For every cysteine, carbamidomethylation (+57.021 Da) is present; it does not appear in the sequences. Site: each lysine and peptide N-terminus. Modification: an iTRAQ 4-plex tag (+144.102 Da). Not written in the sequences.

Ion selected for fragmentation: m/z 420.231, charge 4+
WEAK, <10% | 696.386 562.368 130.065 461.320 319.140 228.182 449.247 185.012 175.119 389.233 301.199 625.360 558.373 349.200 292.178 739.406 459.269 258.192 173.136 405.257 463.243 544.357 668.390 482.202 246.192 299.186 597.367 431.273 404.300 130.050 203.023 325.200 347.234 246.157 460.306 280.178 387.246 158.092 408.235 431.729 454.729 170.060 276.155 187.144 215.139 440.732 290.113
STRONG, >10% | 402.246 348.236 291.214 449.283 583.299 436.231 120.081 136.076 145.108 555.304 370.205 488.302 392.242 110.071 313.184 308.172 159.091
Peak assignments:
ion	m/z
y1 +K	291.214
y2 +G	348.236
y3 +L	461.320
b1 +L	258.192
b2 +M	389.233
b3 +V	488.302
b4 +H	625.360
b4^2	313.184
b5 +N	739.406
b5^2	370.205
b6^2 +W	463.243
b6-NH3^2	454.729
a3	460.306
a4	597.367
immonium H	110.071
immonium Y	136.076
immonium W	159.091
cleaved tag	145.108
Peptide: LMVHNWEYLGK
Assignment confidence: almost certain
Modifications: only the fixed ones
Monoisotopic mass: 1676.8952 Da
Explained intensity: 40%
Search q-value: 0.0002
Source protein: V-type proton ATPase subunit H (Atp6v1h, Q8BVE3)
Measured neutral mass: 1676.895 Da
Order taken from the database: E7-Y8

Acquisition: Derived from Mus musculus. Recorded for this sample: material: sperm; itraq mix: Cmtm4 knockout and wild type. The proteins were cleaved with trypsin. The peptides were measured on Q Exactive.